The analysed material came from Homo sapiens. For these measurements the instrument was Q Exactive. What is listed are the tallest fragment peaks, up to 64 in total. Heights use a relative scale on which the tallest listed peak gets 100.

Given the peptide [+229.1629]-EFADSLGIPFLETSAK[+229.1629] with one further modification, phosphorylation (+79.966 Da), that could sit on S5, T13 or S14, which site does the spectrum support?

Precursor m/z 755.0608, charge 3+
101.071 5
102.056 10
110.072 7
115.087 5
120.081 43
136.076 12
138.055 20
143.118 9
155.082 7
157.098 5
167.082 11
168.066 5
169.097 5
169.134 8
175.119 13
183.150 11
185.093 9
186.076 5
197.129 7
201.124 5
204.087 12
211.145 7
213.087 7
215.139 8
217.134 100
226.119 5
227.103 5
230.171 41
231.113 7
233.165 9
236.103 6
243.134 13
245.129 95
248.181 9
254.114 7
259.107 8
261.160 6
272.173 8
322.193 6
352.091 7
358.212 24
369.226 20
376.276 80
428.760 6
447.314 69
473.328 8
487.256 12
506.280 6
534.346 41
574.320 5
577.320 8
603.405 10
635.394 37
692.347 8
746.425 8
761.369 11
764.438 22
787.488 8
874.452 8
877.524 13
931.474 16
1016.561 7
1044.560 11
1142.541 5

What is seen for y4 at 635.394, y5 at 764.438 and y6 at 877.524 fits S5 and does not fit T13. For y3 at 534.346, y4 at 635.394 and y5 at 764.438, S5 gives a match and placement on S14 gives none. The modification lies on S5, hence [+229.1629]-EFADS[+79.9663]LGIPFLETSAK[+229.1629].

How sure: 0.99
Peak annotations:
376.276 → y1
447.314 → y2
120.081 → imm(F)
230.171 → cleaved tag
534.346 → y3
635.394 → y4
358.212 → internal IPF
764.438 → y5
931.474 → b7-98
877.524 → y6
487.256 → internal PFLE
1044.560 → b8-98
761.369 → b5-98
102.056 → imm(E)
692.347 → b4
874.452 → b6-98
746.425 → y5-18
577.320 → b3
506.280 → b2
1142.541 → b8